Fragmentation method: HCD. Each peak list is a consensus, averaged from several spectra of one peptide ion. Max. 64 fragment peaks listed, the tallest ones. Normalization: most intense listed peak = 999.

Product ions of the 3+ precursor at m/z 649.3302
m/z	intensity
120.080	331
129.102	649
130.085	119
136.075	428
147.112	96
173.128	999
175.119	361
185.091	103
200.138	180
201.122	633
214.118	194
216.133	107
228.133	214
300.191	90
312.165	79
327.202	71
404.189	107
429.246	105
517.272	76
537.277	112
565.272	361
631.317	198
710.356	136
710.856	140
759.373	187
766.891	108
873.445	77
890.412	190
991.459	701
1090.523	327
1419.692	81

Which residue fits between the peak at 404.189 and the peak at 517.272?
The two peaks differ by 113.083; this matches leucine or isoleucine (L/I), residue mass 113.084.

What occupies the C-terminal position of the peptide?
It is arginine (R).

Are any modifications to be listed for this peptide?
Modifications to report: none.

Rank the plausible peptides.
GGLLSGNEKVTMQNLNDR (99%)

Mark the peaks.
y8 (991.46), y1 (175.12), y9 (1090.52), b3 (228.13), y5 (631.32), y7 (890.41), y6 (759.37), a3 (200.14), b8-18 (710.36), y3 (404.19), y4 (517.27)

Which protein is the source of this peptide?
Keratin, type I cytoskeletal 28 (KRT28, Q7Z3Y7), residues 79 to 96 (shared; other genes: 1).

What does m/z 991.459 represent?
For m/z 991.459, the assignment is y8: the last 8 residues (TMQNLNDR), charge 1+.

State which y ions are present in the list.
y1, y3, y4, y5, y6, y7, y8 and y9.